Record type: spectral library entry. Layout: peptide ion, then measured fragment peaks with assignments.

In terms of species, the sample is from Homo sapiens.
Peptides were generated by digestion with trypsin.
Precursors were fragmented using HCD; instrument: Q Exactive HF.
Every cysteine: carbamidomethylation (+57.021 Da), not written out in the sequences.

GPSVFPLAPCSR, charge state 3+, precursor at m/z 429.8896
120.081:0.141 "imm(F)"
127.087:0.059 "a(2)"
133.044:0.023 "imm(C(cam))"
141.066:0.028
141.103:0.029
155.082:0.059 "b(2)"
158.093:0.036 "y(1)-NH3"
159.113:0.025
167.082:0.051 "PS-H2O internal"
175.119:0.134 "y(1)"
183.150:0.092 "PL-CO internal"
185.093:0.024 "PS internal"
211.145:0.067 "PL internal"
224.103:0.093 "b(3)-H2O"
230.096:0.076 "PC-CO internal"
242.114:0.042 "b(3)"
245.127:0.048 "y(2)-NH3"
248.070:0.026 "CS internal"
258.091:0.131 "PC internal"
260.122:0.172 "y(4)(2+)"
262.151:0.117 "y(2)"
266.150:0.056 "PSV-H2O internal"
271.181:0.026
282.181:0.035 "PLA internal"
284.161:0.022 "PSV internal"
288.204:0.040
295.177:0.058
313.187:0.035 "a(4)"
316.165:0.026
321.156:0.039
323.172:0.073 "b(4)-H2O"
341.183:0.035 "b(4)"
345.123:0.024 "PCS internal"
359.029:0.084
371.173:0.050
373.188:0.034
405.156:0.071 "y(3)-NH3"
420.225:0.023
422.182:0.328 "y(3)"
425.217:0.030
428.227:0.068
442.246:0.067
459.203:0.026
460.257:0.061 "a(5)"
470.240:0.207 "b(5)-H2O"
488.251:0.123 "b(5)"
501.225:0.021 "y(4)-H2O"
502.209:0.115 "y(4)-NH3"
519.235:1.000 "y(4)"
521.234:0.032
533.309:0.028
539.299:0.026
556.314:0.024
557.310:0.048 "a(6)"
567.294:0.055 "y(10)(2+)"
573.246:0.024 "y(5)-NH3"
585.304:0.082 "b(6)"
590.272:0.297 "y(5)"
652.381:0.024
670.393:0.050 "a(7)"
680.373:0.042 "b(7)-H2O"
698.385:0.036 "b(7)"
703.357:0.058 "y(6)"
800.406:0.038 "y(7)"
How sure: 99%

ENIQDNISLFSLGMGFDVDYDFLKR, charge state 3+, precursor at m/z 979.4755
120.081:0.391 "imm(F)"
136.076:0.043 "imm(Y)"
173.128:0.196 "IS-CO internal"
175.119:0.332 "y(1)"
181.061:0.154
199.071:0.190
200.139:0.156 "y(3)-NH3(2+)"
201.123:0.215 "IS internal"
209.056:0.055
216.097:0.134 "a(2)"
217.134:0.090
226.082:0.668 "b(2)-H2O"
227.066:0.120 "b(2)-NH3"
228.134:0.109 "NI internal"
230.077:0.088 "DN internal"
242.150:0.169 "IQ internal"
244.093:1.000 "b(2)"
245.128:0.086
258.145:0.091 "SLG internal"
294.145:0.272
302.711:0.047
303.215:0.117 "y(2)"
311.171:0.390
315.165:0.053 "NIS internal"
320.123:0.092 "GFD internal"
330.181:0.125 "SLF-H2O internal"
339.166:0.308 "b(3)-H2O"
341.107:0.107
343.161:0.092 "DNI internal"
348.192:0.100 "SLF internal"
356.191:0.043 "NIQ internal"
357.177:0.234 "b(3)"
358.135:0.164 "QDN internal"
412.182:0.116
416.297:0.055 "y(3)"
417.212:0.108
426.197:0.138
435.225:0.042 "SLFS internal"
454.193:0.132
467.224:0.109 "b(4)-H2O"
471.219:0.110 "NIQD internal"
523.215:0.107
525.268:0.054
563.367:0.482 "y(4)"
582.254:0.100 "b(5)-H2O"
636.298:0.095
678.393:0.199 "y(5)"
697.288:0.092 "b(6)-NH3"
762.412:0.041
809.374:0.123 "b(7)-H2O"
810.366:0.127 "b(7)-NH3"
841.456:0.559 "y(6)"
859.467:0.166
860.459:0.042
956.480:0.495 "y(7)"
1055.547:0.475 "y(8)"
1170.578:0.513 "y(9)"
1317.642:0.216 "y(10)"
1374.669:0.812 "b(12)"
1505.720:0.197 "y(12)"
1562.732:0.819 "b(14)"
1675.800:0.195 "y(14)"
1762.840:0.265 "y(15)"
1909.908:0.113 "y(16)"
How sure: 99%

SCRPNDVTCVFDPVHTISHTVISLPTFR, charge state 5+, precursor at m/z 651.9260
120.081:0.184 "imm(F)"
133.043:0.106 "imm(C(cam))"
136.076:0.051
169.097:0.041
169.133:0.038
173.129:0.060 "VT-CO internal"
175.119:0.098 "y(1)"
187.108:0.039
201.123:0.074 "VT internal"
215.085:0.042
219.149:0.055
227.048:0.062
232.112:0.400 "CV-CO internal"
234.090:0.050 "TC-CO internal"
239.114:0.050 "HT internal"
248.071:0.055 "b(2)"
260.106:0.140 "CV internal"
260.648:0.051 "y(4)(2+)"
262.085:0.265 "TC internal"
270.145:0.117
327.130:0.080 "PND internal"
334.187:0.042 "PVH internal"
361.153:0.096 "VTC internal"
365.650:0.155 "b(6)(2+)"
392.673:0.040
401.187:0.200
404.171:0.138 "b(3)"
415.182:0.068 "b(7)(2+)"
465.707:0.051 "b(8)(2+)"
483.233:0.083 "RPND internal"
503.262:0.097 "y(4)-NH3"
520.288:0.465 "y(4)"
522.199:0.040 "CVFD internal"
615.269:0.062 "b(5)"
617.810:0.036
633.378:0.094 "y(5)"
643.261:0.049
658.308:0.051
713.268:0.039 "b(6)-NH3"
720.403:0.425 "y(6)"
730.293:1.000 "b(6)"
795.947:0.073 "y(14)-H2O(2+)"
796.433:0.048 "y(14)-NH3(2+)"
804.946:0.074 "y(14)(2+)"
829.359:0.239 "b(7)"
831.346:0.056
833.488:0.531 "y(7)"
888.483:0.063
893.996:0.050 "y(16)-H2O(2+)"
903.005:0.140 "y(16)(2+)"
912.394:0.073 "b(8)-H2O"
930.409:0.086 "b(8)"
932.559:0.241 "y(8)"
999.428:0.051
1033.605:0.187 "y(9)"
1034.046:0.079 "y(18)(2+)"
1034.578:0.115
1090.432:0.042 "b(9)"
1170.659:0.058 "y(10)"
1239.668:0.043
1257.692:0.131 "y(11)"
1370.780:0.058 "y(12)"
1371.766:0.037
1471.825:0.060 "y(13)"
How sure: 99%

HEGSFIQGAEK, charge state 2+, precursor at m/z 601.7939
129.102:0.521 "y(1)-H2O"
130.087:0.276 "y(1)-NH3"
133.043:0.646
147.113:0.343 "y(1)"
153.066:0.127
158.093:0.044
169.061:0.209
169.134:0.156
171.113:0.115
176.083:0.067
194.093:0.101
197.129:0.091
199.108:0.662
221.104:0.115
224.103:0.096
225.101:0.082
227.103:1.000
239.114:0.324 "a(2)"
240.135:0.044
242.114:0.044
249.098:0.221 "b(2)-H2O"
252.099:0.080
258.145:0.171 "y(2)-H2O"
267.109:0.431 "b(2)"
269.125:0.853
276.157:0.122 "y(2)"
287.136:0.119
289.133:0.201
296.125:0.077
298.140:0.336
306.121:0.044 "b(3)-H2O"
314.135:0.078
321.118:0.202
343.233:0.322
404.215:0.264 "y(4)"
405.110:0.047
443.178:0.127
471.329:0.090
514.264:0.083 "y(5)-H2O"
515.253:0.140 "y(5)-NH3"
532.274:0.123 "y(5)"
540.220:0.043 "b(5)-H2O"
558.233:0.134 "b(5)"
631.360:0.042
645.356:0.048 "y(6)"
671.315:0.114 "b(6)"
731.307:0.142
732.310:0.166
760.407:0.047
761.407:0.073
792.431:0.044 "y(7)"
799.378:0.044 "b(7)"
875.425:0.088
876.429:0.101
927.430:0.122 "b(9)"
936.480:0.348 "y(9)"
976.478:0.127
977.484:0.140
1065.514:0.204 "y(10)"
1073.530:0.199
1074.539:0.267
1075.527:0.133
1144.562:0.041
1145.570:0.114
How sure: 99%

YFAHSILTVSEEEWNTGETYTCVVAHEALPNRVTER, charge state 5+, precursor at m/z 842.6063
130.066:0.144
132.081:0.171
136.076:0.256 "imm(Y)"
159.077:0.103 "TG internal"
159.092:1.000 "imm(W)"
170.060:0.071
171.077:0.083
173.129:0.116
175.119:0.260 "y(1)"
187.072:0.073 "GE internal"
188.103:0.093 "NT-CO internal"
189.087:0.128 "SE-CO internal"
199.071:0.111 "SE-H2O internal"
216.098:0.233 "NT internal"
217.082:0.273 "SE internal"
231.098:0.078 "ET internal"
237.124:0.158
241.082:0.178 "EE-H2O internal"
259.092:0.222 "EE internal"
270.111:0.090
270.145:0.069
284.103:0.197
288.117:0.177 "TGE internal"
301.129:0.134 "WN internal"
346.125:0.204 "SEE internal"
373.150:0.120
402.176:0.073 "WNT internal"
475.166:0.123 "SEEE internal"
519.238:0.137 "b(4)"
528.301:0.083 "y(9)(2+)"
588.255:0.078 "b(5)-H2O"
592.821:0.079 "y(10)(2+)"
606.265:0.139 "b(5)"
661.352:0.112 "y(11)(2+)"
691.357:0.079 "a(6)"
696.868:0.217 "y(12)(2+)"
701.344:0.162 "b(6)-H2O"
719.350:0.243 "b(6)"
746.406:0.281 "y(13)(2+)"
795.929:0.134 "y(14)(2+)"
814.421:0.070 "b(7)-H2O"
832.434:0.349 "b(7)"
834.425:0.072
854.442:0.099 "y(7)-NH3"
875.954:0.365 "y(15)(2+)"
901.454:0.067
915.473:0.431 "b(8)-H2O"
926.480:0.606 "y(16)(2+)"
933.482:0.302 "b(8)"
1008.011:0.351 "y(17)(2+)"
1014.538:0.385 "b(9)-H2O"
1032.550:0.232 "b(9)"
1058.536:0.369 "y(18)(2+)"
1101.573:0.156 "b(10)-H2O"
1119.580:0.106 "b(10)"
1123.061:0.071 "y(19)(2+)"
1123.553:0.107 "y(19)(2+) M+1"
1151.577:0.270 "y(20)(2+)"
1202.103:0.132
1248.623:0.080 "b(11)"
1250.598:0.077 "y(22)-NH3(2+)"
1259.108:0.112 "y(22)(2+)"
1377.663:0.094 "b(12)"
1506.713:0.237 "b(13)"
How sure: 99%